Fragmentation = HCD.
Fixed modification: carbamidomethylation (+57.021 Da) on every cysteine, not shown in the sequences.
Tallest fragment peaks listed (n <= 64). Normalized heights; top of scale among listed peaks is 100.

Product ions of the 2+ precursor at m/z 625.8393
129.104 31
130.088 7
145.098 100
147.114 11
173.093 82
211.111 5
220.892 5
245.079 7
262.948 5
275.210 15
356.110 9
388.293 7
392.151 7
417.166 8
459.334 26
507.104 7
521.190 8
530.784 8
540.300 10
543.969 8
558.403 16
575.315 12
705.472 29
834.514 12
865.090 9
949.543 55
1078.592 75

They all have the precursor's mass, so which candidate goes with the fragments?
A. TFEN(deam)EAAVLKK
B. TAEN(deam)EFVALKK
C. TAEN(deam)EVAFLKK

B, TAEN(deam)EFVALKK.

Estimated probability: 99%
Explained peaks:
129.104 → y1-H2O+
130.088 → y1-NH3+
145.098 → a2+
147.114 → y1+
173.093 → b2+
245.079 → internal EN(deam)
275.210 → y2+
388.293 → y3+
392.151 → internal N(deam)EF
417.166 → b4+
459.334 → y4+
521.190 → internal EN(deam)EF
558.403 → y5+
575.315 → y10++
705.472 → y6+
834.514 → y7+
949.543 → y8+
1078.592 → y9+